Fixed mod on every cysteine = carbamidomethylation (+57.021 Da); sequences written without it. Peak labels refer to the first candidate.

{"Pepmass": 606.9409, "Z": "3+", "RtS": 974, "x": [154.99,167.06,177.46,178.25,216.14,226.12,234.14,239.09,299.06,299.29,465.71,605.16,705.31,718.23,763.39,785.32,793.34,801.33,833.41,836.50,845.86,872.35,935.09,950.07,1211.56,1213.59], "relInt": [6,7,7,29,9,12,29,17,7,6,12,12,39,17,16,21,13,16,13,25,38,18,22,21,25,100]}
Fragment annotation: 234.14 -> y2 +SK, 705.31 -> y7, 833.41 -> y8 +K, 845.86 -> y16^2, 801.33 -> b7, 872.35 -> b8 +A, 793.34 -> b15^2, 216.14 -> y2-H2O, 465.71 -> y9-NH3^2
ID: KPSDEDEANKGQNGDSK
Confidence: 90%
Elemental formula: C71H115N23O33
Explained intensity: 35%
Cleavages seen: 6 of 16
Neutral mass: 1817.801 Da

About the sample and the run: Sample conditions: organism: Cuerna striata; material: spermatostyles (pooled from several males); extract: SDS-PAGE gel slice, in-gel tryptic digest; fraction: gel slice 2. Protease: trypsin. Acquired on Orbitrap Fusion Lumos.